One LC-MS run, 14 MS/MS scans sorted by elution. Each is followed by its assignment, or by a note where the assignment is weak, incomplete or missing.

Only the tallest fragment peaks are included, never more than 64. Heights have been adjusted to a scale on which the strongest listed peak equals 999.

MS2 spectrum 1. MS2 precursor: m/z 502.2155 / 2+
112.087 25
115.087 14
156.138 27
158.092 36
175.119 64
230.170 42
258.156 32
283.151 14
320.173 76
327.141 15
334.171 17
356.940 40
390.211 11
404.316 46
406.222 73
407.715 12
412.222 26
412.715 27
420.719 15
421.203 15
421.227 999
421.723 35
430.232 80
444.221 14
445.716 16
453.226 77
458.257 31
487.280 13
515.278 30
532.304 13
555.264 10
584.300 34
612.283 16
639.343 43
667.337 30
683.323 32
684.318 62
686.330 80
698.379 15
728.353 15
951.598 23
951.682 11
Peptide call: (tmt)-GGGGGS(ph)M(ox)R
Reliability: good, 90%
Other possibilities: none close
Identified fragments: 112.09 = R-NH3 immonium | 158.09 = y1-NH3 | 175.12 = y1 | 230.17 = cleaved tag | 258.16 = y2-CH4SO | 453.23 = precursor-H3PO4 2+ | 458.26 = b4 | 487.28 = a5 | 515.28 = b5 | 584.30 = b6-H3PO4

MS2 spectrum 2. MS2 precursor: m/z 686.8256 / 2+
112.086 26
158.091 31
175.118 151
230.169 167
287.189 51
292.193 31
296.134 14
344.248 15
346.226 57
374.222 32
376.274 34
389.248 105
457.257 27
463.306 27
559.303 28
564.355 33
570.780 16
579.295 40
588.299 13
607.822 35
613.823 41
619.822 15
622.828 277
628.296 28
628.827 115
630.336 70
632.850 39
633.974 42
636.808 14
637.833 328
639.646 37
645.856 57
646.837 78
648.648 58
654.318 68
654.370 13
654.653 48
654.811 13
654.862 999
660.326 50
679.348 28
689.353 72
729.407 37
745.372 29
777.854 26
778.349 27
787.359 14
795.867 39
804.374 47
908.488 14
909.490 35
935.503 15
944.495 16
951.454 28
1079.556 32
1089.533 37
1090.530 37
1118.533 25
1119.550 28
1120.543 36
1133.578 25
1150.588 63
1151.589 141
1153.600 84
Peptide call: (tmt)-GSGAGAVGGTSS(ph)R
Reliability: fair, 65%
Other possibilities: (tmt)-GSGAGAVGGTS(ph)SR, speculative, 30%
Identified fragments under the best match: 112.09 = R-NH3 immonium | 158.09 = y1-NH3 | 175.12 = y1 | 230.17 = cleaved tag | 287.19 = b1 | 346.23 = a2 | 374.22 = b2 | 559.30 = b5 | 630.34 = b6 | 637.83 = precursor-H3PO4 2+ | 729.41 = b7 | 944.50 = b10

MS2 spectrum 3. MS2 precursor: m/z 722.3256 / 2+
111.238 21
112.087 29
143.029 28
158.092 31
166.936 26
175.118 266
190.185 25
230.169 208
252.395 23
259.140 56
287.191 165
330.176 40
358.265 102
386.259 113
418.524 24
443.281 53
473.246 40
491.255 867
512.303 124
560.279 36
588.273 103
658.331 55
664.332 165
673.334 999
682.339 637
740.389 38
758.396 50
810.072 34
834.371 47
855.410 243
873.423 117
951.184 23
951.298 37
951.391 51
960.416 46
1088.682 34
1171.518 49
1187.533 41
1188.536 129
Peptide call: (tmt)-GVGS(ph)GNGDGSATR
Reliability: good, 95%
Other possibilities: none close
Identified fragments: 112.09 = R-NH3 immonium | 158.09 = y1-NH3 | 175.12 = y1 | 230.17 = cleaved tag | 259.14 = y2-NH3 | 287.19 = b1 | 330.18 = y3-NH3 | 358.27 = a2 | 386.26 = b2 | 443.28 = b3 | 473.25 = y5-H2O | 491.26 = y5 | 512.30 = b4-H3PO4 | 588.27 = y6-H2O | 673.33 = precursor-H3PO4 2+ | 740.39 = b7-H3PO4 | 834.37 = y9 | 855.41 = b8-H3PO4 | 960.42 = y11-H3PO4

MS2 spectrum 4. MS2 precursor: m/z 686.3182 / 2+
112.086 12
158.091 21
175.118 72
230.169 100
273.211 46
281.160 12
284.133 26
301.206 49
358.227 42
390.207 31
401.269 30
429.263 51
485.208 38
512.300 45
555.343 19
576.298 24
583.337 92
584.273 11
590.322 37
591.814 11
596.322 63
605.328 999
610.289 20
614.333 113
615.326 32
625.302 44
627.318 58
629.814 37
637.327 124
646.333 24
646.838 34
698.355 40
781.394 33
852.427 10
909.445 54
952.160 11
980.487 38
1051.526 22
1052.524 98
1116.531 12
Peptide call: (tmt)-AGAM(ox)APAS(ph)AGSR
Reliability: good, 95%
Other possibilities: (tmt)-AGAM(ox)APASAGS(ph)R, speculative, 5%
Identified fragments under the best match: 112.09 = R-NH3 immonium | 158.09 = y1-NH3 | 175.12 = y1 | 230.17 = cleaved tag | 273.21 = a1 | 301.21 = b1 | 358.23 = b2 | 390.21 = y4 | 401.27 = a3 | 429.26 = b3 | 512.30 = b4-CH4SO | 576.30 = b4 | 583.34 = b5-CH4SO | 627.32 = y7-H3PO4 | 637.33 = precursor-H3PO4 2+ | 698.36 = y8-H3PO4

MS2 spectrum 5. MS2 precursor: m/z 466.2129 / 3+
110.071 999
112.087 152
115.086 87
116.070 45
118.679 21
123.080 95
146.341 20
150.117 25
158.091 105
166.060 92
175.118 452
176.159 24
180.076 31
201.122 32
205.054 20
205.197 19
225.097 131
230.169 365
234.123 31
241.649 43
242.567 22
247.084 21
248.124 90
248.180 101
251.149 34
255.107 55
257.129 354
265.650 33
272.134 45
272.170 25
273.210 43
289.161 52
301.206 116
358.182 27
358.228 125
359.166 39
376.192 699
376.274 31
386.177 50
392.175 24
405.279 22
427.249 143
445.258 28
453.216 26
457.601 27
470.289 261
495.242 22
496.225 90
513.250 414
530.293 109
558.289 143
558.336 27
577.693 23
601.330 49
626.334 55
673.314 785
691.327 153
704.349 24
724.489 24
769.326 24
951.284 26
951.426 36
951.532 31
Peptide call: (tmt)-AGS(ph)MDIHSNR
Reliability: firm, 99%
Other possibilities: none close
Identified fragments: 110.07 = H immonium | 112.09 = R-NH3 immonium | 158.09 = y1-NH3 | 175.12 = y1 | 225.10 = int(HS) | 230.17 = cleaved tag | 248.12 = y4-H2O 2+ | 251.15 = int(IH) | 257.13 = y4 2+ | 272.13 = y2-NH3 | 273.21 = a1 | 289.16 = y2 | 301.21 = b1 | 358.18 = y3-H2O | 358.23 = b2 | 359.17 = y3-NH3 | 376.19 = y3 | 427.25 = b3-H3PO4 | 495.24 = y4-H2O | 496.23 = y4-NH3 | 513.25 = y4 | 558.29 = b4-H3PO4 | 626.33 = y5 | 673.31 = b5-H3PO4

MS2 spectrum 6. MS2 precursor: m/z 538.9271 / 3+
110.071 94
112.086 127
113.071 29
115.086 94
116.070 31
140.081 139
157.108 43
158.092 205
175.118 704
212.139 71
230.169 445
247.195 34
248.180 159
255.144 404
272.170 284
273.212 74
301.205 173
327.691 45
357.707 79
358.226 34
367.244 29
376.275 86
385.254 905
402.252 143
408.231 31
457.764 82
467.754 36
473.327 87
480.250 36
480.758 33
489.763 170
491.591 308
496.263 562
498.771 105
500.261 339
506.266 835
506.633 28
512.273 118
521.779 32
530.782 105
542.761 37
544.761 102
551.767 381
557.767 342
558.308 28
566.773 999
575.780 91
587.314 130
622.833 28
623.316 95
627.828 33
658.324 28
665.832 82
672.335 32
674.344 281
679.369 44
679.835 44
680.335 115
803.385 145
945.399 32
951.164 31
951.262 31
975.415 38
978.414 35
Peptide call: (tmt)-ATSS(ph)RESSDLPR
Reliability: tentative, 55%
Other possibilities: (tmt)-ATS(ph)SRESSDLPR, tentative, 40%
Identified fragments under the best match: 112.09 = R-NH3 immonium | 157.11 = y1-H2O | 158.09 = y1-NH3 | 175.12 = y1 | 230.17 = cleaved tag | 255.14 = y2-NH3 | 272.17 = y2 | 273.21 = a1 | 301.21 = b1 | 357.71 = b5-H3PO4 2+ | 367.24 = y3-H2O | 385.25 = y3 | 402.25 = b2 | 480.25 = y8 2+ | 506.27 = precursor-H3PO4 3+ | 558.31 = b4-H3PO4 | 566.77 = b9-H3PO4 2+ | 587.31 = y5 | 623.32 = b10-H3PO4 2+ | 674.34 = y6 | 803.39 = y7

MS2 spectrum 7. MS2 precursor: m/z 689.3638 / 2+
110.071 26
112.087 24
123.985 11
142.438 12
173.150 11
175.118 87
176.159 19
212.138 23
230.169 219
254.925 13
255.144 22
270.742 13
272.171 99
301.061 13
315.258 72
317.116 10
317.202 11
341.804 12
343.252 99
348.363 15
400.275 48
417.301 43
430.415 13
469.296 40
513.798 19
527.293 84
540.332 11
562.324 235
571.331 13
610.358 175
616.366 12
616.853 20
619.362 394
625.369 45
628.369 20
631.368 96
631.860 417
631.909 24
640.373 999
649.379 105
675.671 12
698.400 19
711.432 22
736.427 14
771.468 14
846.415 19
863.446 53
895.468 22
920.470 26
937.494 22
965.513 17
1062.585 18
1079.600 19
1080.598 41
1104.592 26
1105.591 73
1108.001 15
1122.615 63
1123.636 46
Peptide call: (tmt)-IGS(ph)AGRPASPR
Reliability: good, 95%
Other possibilities: none close
Identified fragments: 112.09 = R-NH3 immonium | 175.12 = y1 | 230.17 = cleaved tag | 255.14 = y2-NH3 | 272.17 = y2 | 315.26 = a1 | 343.25 = b1 | 400.28 = b2 | 469.30 = b3-H3PO4 | 527.29 = y5 | 540.33 = b4-H3PO4 | 640.37 = precursor-H3PO4 2+ | 937.49 = y10-H3PO4

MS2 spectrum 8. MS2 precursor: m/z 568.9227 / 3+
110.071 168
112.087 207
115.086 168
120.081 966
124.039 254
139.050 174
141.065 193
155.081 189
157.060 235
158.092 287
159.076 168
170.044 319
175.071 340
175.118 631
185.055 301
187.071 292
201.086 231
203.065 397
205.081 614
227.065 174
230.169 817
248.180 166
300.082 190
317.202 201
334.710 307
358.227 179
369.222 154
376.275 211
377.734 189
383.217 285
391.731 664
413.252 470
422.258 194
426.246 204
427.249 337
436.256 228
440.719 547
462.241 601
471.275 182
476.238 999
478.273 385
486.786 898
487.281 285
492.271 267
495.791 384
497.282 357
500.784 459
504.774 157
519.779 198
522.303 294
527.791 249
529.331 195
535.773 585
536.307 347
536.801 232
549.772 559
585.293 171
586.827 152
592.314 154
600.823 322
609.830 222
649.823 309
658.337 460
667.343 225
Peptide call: (tmt)-RRGS(ph)NAFAEDSDA
Reliability: good, 95%
Other possibilities: none close
Identified fragments: 112.09 = R-NH3 immonium | 120.08 = F immonium | 187.07 = y2-H2O | 205.08 = y2 | 230.17 = cleaved tag | 334.71 = b4-H3PO4 2+ | 391.73 = b5-H3PO4 2+ | 427.25 = b6-H3PO4 2+ | 440.72 = b5 2+ | 476.24 = b6 2+ | 500.78 = b7-H3PO4 2+ | 536.31 = b8-H3PO4 2+ | 549.77 = b7 2+ | 585.29 = b8 2+ | 600.82 = b9-H3PO4 2+ | 658.34 = b10-H3PO4 2+

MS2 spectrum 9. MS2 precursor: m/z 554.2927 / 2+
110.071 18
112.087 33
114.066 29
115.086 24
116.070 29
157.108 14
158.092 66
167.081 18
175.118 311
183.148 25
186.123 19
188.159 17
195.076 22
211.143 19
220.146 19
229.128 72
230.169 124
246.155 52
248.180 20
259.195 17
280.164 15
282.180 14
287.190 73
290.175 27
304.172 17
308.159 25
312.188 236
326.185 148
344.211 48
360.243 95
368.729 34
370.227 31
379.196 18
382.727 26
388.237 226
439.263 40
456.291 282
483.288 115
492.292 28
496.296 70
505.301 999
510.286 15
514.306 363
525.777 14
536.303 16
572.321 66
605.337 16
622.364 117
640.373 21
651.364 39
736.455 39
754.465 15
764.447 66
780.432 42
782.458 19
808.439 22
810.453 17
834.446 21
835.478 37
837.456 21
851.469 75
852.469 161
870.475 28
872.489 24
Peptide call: (tmt)-GTPS(ph)PLAR
Reliability: good, 95%
Other possibilities: (tmt)-GT(ph)PSPLAR, speculative, 5%
Identified fragments under the best match: 112.09 = R-NH3 immonium | 157.11 = y1-H2O | 158.09 = y1-NH3 | 175.12 = y1 | 183.15 = int(PL-CO) | 211.14 = int(PL) | 229.13 = y2-NH3 | 230.17 = cleaved tag | 246.16 = y2 | 259.20 = a1 | 282.18 = int(PLA) | 287.19 = b1 | 360.24 = a2 | 370.23 = b2-H2O | 388.24 = b2 | 439.26 = y4-NH3 | 456.29 = y4 | 505.30 = precursor-H3PO4 2+ | 622.36 = y6-H3PO4 | 651.36 = b5-H3PO4 | 764.45 = b6-H3PO4 | 835.48 = b7-H3PO4

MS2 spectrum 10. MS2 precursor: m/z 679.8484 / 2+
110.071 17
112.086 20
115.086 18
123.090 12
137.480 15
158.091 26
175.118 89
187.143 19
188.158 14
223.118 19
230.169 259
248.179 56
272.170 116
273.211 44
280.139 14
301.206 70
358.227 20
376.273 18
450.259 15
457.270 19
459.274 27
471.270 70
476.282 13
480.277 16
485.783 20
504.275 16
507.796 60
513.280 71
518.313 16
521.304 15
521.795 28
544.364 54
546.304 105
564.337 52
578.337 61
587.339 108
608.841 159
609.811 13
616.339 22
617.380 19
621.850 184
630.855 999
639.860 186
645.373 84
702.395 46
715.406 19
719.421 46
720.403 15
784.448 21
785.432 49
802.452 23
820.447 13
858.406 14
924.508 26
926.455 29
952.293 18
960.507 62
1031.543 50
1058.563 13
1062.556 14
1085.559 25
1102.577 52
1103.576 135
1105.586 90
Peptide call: (tmt)-AGTSVGT(ph)RTLS
Reliability: good, 95%
Other possibilities: none close
Identified fragments: 112.09 = R-NH3 immonium | 230.17 = cleaved tag | 273.21 = a1 | 301.21 = b1 | 358.23 = b2 | 459.27 = b3 | 471.27 = b8-H3PO4 2+ | 476.28 = y4 | 518.31 = a4 | 521.80 = b9-H3PO4 2+ | 546.30 = b4 | 578.34 = b10-H3PO4 2+ | 616.34 = y6-H3PO4 | 617.38 = a5 | 630.86 = precursor-H3PO4 2+ | 645.37 = b5 | 702.40 = b6 | 715.41 = y7-H3PO4 | 785.43 = b7-H3PO4 | 960.51 = y10-H3PO4

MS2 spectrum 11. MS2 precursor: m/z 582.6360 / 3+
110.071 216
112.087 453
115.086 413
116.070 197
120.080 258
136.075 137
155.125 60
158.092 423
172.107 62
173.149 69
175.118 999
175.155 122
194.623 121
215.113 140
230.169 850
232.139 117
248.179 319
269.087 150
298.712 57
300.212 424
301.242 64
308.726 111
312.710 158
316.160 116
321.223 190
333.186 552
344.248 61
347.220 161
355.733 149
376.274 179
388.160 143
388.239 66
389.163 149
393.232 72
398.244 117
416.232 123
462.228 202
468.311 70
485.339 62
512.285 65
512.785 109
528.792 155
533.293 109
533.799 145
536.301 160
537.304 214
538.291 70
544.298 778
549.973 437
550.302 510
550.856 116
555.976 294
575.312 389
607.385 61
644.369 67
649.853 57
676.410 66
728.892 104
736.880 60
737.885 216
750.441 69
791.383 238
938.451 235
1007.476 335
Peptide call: (tmt)-RVRS(ph)FSEIETGR
Reliability: firm, 99%
Other possibilities: none close
Identified fragments: 112.09 = R-NH3 immonium | 120.08 = F immonium | 158.09 = y1-NH3 | 175.12 = y1 | 215.11 = y2-NH3 | 230.17 = cleaved tag | 232.14 = y2 | 312.71 = b3-NH3 2+ | 316.16 = y3-NH3 | 321.22 = b3 2+ | 333.19 = y3 | 355.73 = b4-H3PO4 2+ | 462.23 = y4 | 468.31 = b2-NH3 | 485.34 = b2 | 537.30 = b7-H3PO4 2+ | 549.97 = precursor-H3PO4 3+ | 550.30 = precursor-H3PO4 3+ 13C | 575.31 = y5 | 791.38 = y7 | 938.45 = y8 | 1007.48 = y9-H3PO4

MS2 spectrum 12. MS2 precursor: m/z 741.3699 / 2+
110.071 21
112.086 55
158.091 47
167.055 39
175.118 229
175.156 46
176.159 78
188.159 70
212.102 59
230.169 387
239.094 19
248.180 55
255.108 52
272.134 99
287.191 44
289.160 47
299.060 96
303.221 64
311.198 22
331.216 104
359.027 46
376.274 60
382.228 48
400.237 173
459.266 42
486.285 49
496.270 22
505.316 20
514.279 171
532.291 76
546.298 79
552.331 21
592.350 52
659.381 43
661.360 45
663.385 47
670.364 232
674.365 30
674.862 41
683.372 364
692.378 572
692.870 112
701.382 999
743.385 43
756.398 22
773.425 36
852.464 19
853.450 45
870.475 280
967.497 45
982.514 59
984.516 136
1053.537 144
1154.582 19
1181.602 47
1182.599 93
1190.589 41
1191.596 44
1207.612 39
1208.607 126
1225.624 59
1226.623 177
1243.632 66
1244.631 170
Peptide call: (tmt)-TS(ph)NPNLSGINR
Reliability: firm, 99%
Other possibilities: none close
Identified fragments: 112.09 = R-NH3 immonium | 158.09 = y1-NH3 | 175.12 = y1 | 230.17 = cleaved tag | 272.13 = y2-NH3 | 289.16 = y2 | 303.22 = a1 | 331.22 = b1 | 400.24 = b2-H3PO4 | 459.27 = y4 | 514.28 = b3-H3PO4 | 546.30 = y5 | 659.38 = y6 | 692.38 = precursor-H3PO4 2+ | 756.40 = y7-NH3 | 773.43 = y7 | 852.46 = y8-H2O | 853.45 = y8-NH3 | 870.48 = y8 | 967.50 = y9-NH3 | 982.51 = b8-H3PO4 | 984.52 = y9 | 1053.54 = y10-H3PO4

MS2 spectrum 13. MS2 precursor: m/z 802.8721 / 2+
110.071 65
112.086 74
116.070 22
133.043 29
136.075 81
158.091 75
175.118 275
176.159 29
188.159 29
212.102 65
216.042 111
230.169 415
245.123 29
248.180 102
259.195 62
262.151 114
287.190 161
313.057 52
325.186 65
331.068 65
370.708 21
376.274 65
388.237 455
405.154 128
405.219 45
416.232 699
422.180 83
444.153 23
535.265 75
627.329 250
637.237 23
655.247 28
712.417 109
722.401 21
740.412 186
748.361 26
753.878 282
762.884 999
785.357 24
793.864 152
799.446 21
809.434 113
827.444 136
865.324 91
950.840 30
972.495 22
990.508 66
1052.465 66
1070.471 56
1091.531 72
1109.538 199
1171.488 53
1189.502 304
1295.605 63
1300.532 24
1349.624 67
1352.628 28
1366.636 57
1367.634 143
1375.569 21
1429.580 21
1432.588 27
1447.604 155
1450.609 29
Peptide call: (tmt)-GEPNISY(ph)IC(cam)SR
Reliability: tentative, 50%
Other possibilities: (tmt)-GEPNIS(ph)YIC(cam)SR, tentative, 50%
Identified fragments under the best match: 112.09 = R-NH3 immonium | 133.04 = C(cam) immonium | 136.08 = Y immonium | 158.09 = y1-NH3 | 175.12 = y1 | 212.10 = int(PN) | 216.04 = Y(ph) immonium | 230.17 = cleaved tag | 245.12 = y2-NH3 | 259.20 = a1 | 262.15 = y2 | 287.19 = b1 | 313.06 = int(SY(ph)-H2O) | 325.19 = int(PNI) | 331.07 = int(SY(ph)) | 388.24 = a2 | 405.15 = y3-NH3 | 416.23 = b2 | 422.18 = y3 | 444.15 = int(ISY(ph)) | 535.27 = y4 | 627.33 = b4 | 655.25 = int(PNISY(ph)) | 712.42 = a5 | 722.40 = b5-H2O | 740.41 = b5 | 753.88 = precursor-H3PO4 2+ | 793.86 = precursor-H2O 2+ | 799.45 = a6 | 809.43 = b6-H2O | 827.44 = b6 | 865.32 = y6 | 1052.47 = b7-H2O | 1070.47 = b7 | 1171.49 = y9-H2O | 1189.50 = y9 | 1300.53 = y10-H2O

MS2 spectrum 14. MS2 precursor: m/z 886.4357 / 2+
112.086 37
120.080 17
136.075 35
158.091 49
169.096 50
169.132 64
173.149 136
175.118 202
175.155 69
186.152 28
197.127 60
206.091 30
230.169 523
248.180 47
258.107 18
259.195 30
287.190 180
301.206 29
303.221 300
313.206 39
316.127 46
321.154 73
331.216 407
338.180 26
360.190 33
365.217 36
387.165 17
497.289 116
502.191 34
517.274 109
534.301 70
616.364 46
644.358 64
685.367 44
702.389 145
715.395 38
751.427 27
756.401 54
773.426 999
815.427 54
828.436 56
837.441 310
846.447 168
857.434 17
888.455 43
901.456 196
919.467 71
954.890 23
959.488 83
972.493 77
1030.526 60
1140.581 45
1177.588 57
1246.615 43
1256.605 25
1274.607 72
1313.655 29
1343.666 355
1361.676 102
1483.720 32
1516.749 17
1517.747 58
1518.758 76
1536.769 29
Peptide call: (tmt)-TPS(ph)FAADAPAPVYR
Reliability: firm, 98%
Other possibilities: none close
Identified fragments: 112.09 = R-NH3 immonium | 120.08 = F immonium | 136.08 = Y immonium | 158.09 = y1-NH3 | 169.10 = int(AP) | 169.13 = int(PV-CO) | 175.12 = y1 | 197.13 = int(PV) | 230.17 = cleaved tag | 258.11 = int(AAD) | 303.22 = a1 | 321.15 = y2-NH3 | 331.22 = b1 | 338.18 = y2 | 360.19 = int(PVY) | 365.22 = int(PAPV) | 497.29 = b3-H3PO4 | 517.27 = y4-NH3 | 534.30 = y4 | 644.36 = b4-H3PO4 | 685.37 = y6-NH3 | 702.39 = y6 | 715.40 = b5-H3PO4 | 756.40 = y7-NH3 | 773.43 = y7 | 837.44 = precursor-H3PO4 2+ | 888.46 = y8 | 901.46 = b7-H3PO4 | 959.49 = y9 | 972.49 = b8-H3PO4 | 1030.53 = y10 | 1140.58 = b10-H3PO4 | 1177.59 = y11 | 1246.62 = y12-H3PO4 | 1343.67 = y13-H3PO4

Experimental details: The sample derives from Chlamydomonas reinhardtii. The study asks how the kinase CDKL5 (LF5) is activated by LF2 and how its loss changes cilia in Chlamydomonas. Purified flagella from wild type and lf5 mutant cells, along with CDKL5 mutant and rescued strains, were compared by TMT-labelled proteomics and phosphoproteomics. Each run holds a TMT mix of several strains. The sample: method: TMT 6-plex, Q Exactive Plus. Enzyme used for proteolysis: trypsin. How were the ions fragmented? By HCD.